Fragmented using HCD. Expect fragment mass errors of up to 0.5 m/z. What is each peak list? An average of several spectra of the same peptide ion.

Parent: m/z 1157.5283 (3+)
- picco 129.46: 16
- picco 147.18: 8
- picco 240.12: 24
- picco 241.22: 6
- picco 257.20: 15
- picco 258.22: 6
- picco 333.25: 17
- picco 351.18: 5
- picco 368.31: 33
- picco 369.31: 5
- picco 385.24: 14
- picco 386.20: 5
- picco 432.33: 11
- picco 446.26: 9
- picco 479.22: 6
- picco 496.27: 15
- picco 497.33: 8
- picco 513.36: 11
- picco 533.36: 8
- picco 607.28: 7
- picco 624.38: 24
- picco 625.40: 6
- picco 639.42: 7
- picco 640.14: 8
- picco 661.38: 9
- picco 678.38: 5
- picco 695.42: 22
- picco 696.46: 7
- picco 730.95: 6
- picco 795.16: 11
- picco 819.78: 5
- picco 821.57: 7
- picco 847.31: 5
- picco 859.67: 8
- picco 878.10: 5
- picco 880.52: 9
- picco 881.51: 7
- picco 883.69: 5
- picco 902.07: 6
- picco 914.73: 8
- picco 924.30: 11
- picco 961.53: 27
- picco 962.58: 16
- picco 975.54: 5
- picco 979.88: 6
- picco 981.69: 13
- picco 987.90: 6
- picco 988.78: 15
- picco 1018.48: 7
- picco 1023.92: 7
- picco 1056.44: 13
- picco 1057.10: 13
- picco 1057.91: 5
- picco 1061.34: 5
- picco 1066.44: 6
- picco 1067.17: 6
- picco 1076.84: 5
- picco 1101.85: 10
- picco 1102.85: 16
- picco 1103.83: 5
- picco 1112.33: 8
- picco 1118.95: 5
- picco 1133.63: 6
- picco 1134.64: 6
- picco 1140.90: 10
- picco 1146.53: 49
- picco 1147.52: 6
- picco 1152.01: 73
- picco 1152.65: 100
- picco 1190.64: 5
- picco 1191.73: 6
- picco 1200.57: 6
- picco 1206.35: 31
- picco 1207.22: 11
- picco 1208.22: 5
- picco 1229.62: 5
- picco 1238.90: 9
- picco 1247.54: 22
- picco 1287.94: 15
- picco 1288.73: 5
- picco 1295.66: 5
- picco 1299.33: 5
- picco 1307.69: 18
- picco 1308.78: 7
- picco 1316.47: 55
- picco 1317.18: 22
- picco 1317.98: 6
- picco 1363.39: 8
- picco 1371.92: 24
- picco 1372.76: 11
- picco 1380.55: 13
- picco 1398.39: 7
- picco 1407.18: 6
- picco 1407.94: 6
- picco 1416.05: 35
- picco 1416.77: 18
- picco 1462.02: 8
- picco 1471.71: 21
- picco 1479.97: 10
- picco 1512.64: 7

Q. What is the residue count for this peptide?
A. 30 residues in total.

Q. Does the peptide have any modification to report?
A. None.

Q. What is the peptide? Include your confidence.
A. QQQQQAQGYGNQHQEEERINDGGWQTVGEK
Probability correct: 99%

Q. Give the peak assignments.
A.
147.18	y1
333.25	y3
432.33	y4
533.36	y5
661.38	y6
961.53	y9
1190.64	y11
795.16	y14++
859.67	y15++
924.30	y16++
1056.44	y18++
1206.35	y21++
1287.94	y22++
1316.47	y23++
1380.55	y24++
1416.05	y25++
1479.97	y26++
257.20	b2
385.24	b3
513.36	b4
1140.90	b19++
240.12	b2-NH3
368.31	b3-NH3
496.27	b4-NH3
624.38	b5-NH3
695.42	b6-NH3
880.52	b8-NH3
1152.01	precursor-H2O+++
369.31	b3-NH3 M+1
386.20	b3 M+1
625.40	b5-NH3 M+1
696.46	b6-NH3 M+1
962.58	y9 M+1